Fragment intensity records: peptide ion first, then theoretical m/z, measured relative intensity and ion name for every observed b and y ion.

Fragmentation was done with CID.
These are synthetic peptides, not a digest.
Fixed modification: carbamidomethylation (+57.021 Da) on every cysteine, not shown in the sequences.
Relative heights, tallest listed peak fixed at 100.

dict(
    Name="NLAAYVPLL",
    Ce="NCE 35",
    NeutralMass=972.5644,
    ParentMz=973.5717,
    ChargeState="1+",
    Mz=np.array([299.171, 342.239, 370.208, 441.307, 533.272, 604.370, 632.340, 729.393, 842.477]),
    RelativeIntensity=np.array([1, 3, 3, 5, 12, 10, 100, 2, 8]),
    assignment=["b3", "y3", "b4", "y4", "b5", "y5", "b6", "b7", "b8"]
)

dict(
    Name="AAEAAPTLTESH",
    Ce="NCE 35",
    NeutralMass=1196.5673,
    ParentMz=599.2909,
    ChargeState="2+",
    Mz=np.array([272.124, 343.161, 344.169, 372.151, 392.695, 414.198, 473.199, 528.254, 563.772, 586.283, 725.383, 784.384, 826.430, 855.421, 926.458, 1055.500]),
    RelativeIntensity=np.array([8, 8, 1, 2, 2, 40, 4, 11, 2, 1, 2, 100, 1, 16, 9, 1]),
    assignment=["b3", "b4", "y6^2", "y3", "y7^2", "b5", "y4", "y10^2", "y11^2", "y5", "b8", "y7", "b9", "y8", "y9", "y10"]
)

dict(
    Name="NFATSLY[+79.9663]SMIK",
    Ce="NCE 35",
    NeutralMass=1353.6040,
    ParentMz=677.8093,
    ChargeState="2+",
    Mz=np.array([260.197, 262.119, 333.156, 391.237, 434.203, 461.211, 478.269, 511.735, 521.235, 547.254, 620.788, 634.320, 721.299, 834.383, 877.349, 921.415, 964.381, 1022.463, 1093.500, 1095.422, 1208.506, 1240.568]),
    RelativeIntensity=np.array([5, 36, 37, 6, 32, 1, 19, 2, 5, 11, 24, 21, 72, 36, 9, 88, 4, 100, 95, 8, 17, 1]),
    assignment=["y2", "b2", "b3", "y3", "b4", "y7^2", "y4", "y8^2", "b5", "y9^2", "y10^2", "b6", "y5", "y6", "b7", "y7", "b8", "y8", "y9", "b9", "b10", "y10"]
)

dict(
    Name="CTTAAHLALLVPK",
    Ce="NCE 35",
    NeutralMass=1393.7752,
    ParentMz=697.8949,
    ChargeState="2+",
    Mz=np.array([244.166, 262.086, 343.234, 363.133, 378.179, 434.170, 445.795, 456.318, 470.239, 481.313, 505.208, 516.832, 526.781, 567.356, 569.402, 576.316, 617.880, 624.842, 640.439, 642.266, 753.523, 755.350, 826.388, 890.582, 939.472, 961.619, 1032.656, 1052.556, 1133.704, 1151.624, 1248.677]),
    RelativeIntensity=np.array([44, 3, 11, 3, 1, 4, 1, 8, 5, 2, 3, 5, 2, 18, 18, 3, 5, 6, 19, 11, 11, 15, 11, 32, 13, 17, 8, 34, 16, 100, 3]),
    assignment=["y2", "b2", "y3", "b3", "b7^2", "b4", "y8^2", "y4", "b9^2", "y9^2", "b5", "y10^2", "b10^2", "y11^2", "y5", "b11^2", "y12^2", "b12^2", "y6", "b6", "y7", "b7", "b8", "y8", "b9", "y9", "y10", "b10", "y11", "b11", "b12"]
)

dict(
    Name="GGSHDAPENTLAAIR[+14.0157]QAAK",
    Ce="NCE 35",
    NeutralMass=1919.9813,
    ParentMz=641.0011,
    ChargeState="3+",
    Mz=np.array([218.150, 289.187, 294.185, 311.633, 339.141, 350.727, 386.245, 417.246, 421.764, 433.175, 454.168, 478.306, 483.699, 525.205, 528.830, 540.241, 575.760, 585.851, 587.362, 611.278, 622.258, 650.373, 667.820, 698.899, 700.446, 734.418, 751.301, 752.879, 771.484, 791.931, 816.908, 842.521, 852.427, 860.460, 865.344, 887.945, 903.977, 955.605, 966.391, 1056.652, 1079.475, 1150.512, 1170.695, 1221.549]),
    RelativeIntensity=np.array([3, 2, 1, 7, 7, 1, 2, 3, 4, 2, 19, 6, 14, 22, 3, 12, 4, 12, 8, 4, 11, 1, 7, 75, 13, 72, 5, 5, 18, 100, 4, 33, 21, 8, 4, 46, 2, 4, 8, 1, 2, 2, 1, 1]),
    assignment=["y2", "y3", "y5^2", "b7^2", "b4", "y6^2", "y7^2", "y4", "y8^2", "b9^2", "b5", "y9^2", "b10^2", "b6", "y10^2", "b11^2", "b12^2", "y11^2", "y5", "b13^2", "b7", "y12^2", "b14^2", "y13^2", "y6", "y14^2", "b8", "b15^2", "y7", "y15^2", "b16^2", "y8", "b17^2", "y16^2", "b9", "b18^2", "y17^2", "y9", "b10", "y10", "b11", "b12", "y11", "b13"]
)

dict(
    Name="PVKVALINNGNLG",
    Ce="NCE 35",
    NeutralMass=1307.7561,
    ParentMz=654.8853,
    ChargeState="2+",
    Mz=np.array([197.128, 303.166, 325.223, 360.188, 424.292, 474.231, 475.295, 495.329, 503.806, 556.825, 560.827, 588.274, 606.359, 608.413, 617.369, 701.358, 721.497, 814.442, 835.540, 885.479, 949.583, 984.547, 1006.604, 1112.642, 1120.647]),
    RelativeIntensity=np.array([2, 2, 10, 2, 12, 7, 3, 25, 7, 6, 43, 64, 7, 66, 37, 27, 100, 20, 13, 8, 9, 12, 6, 11, 15]),
    assignment=["b2", "y3", "b3", "y4", "b4", "y5", "b9^2", "b5", "b10^2", "y11^2", "b11^2", "y6", "y12^2", "b6", "b12^2", "y7", "b7", "y8", "b8", "y9", "b9", "y10", "b10", "y11", "b11"]
)

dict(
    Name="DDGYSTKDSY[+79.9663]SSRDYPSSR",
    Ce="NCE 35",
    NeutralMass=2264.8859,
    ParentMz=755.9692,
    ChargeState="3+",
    Mz=np.array([231.061, 262.151, 288.083, 440.717, 446.236, 451.146, 484.233, 527.749, 538.178, 606.708, 609.299, 639.226, 649.264, 650.224, 692.780, 693.740, 724.326, 750.294, 767.321, 771.791, 814.341, 829.304, 864.865, 882.348, 908.381, 910.836, 959.362, 969.380, 989.913, 1018.423, 1046.394, 1054.491, 1075.937]),
    RelativeIntensity=np.array([2, 2, 12, 2, 12, 4, 4, 8, 8, 29, 73, 4, 10, 2, 100, 45, 27, 14, 2, 12, 22, 49, 24, 22, 76, 4, 4, 4, 4, 6, 2, 2, 2]),
    assignment=["b2", "y2", "b3", "y7^2", "y4", "b4", "y8^2", "y9^2", "b5", "b10^2", "y5", "b6", "y10^2", "b11^2", "y11^2", "b12^2", "y6", "y12^2", "b7", "b13^2", "y13^2", "b14^2", "y14^2", "b8", "y15^2", "b15^2", "b16^2", "b9", "y16^2", "y17^2", "b18^2", "y9", "y18^2"]
)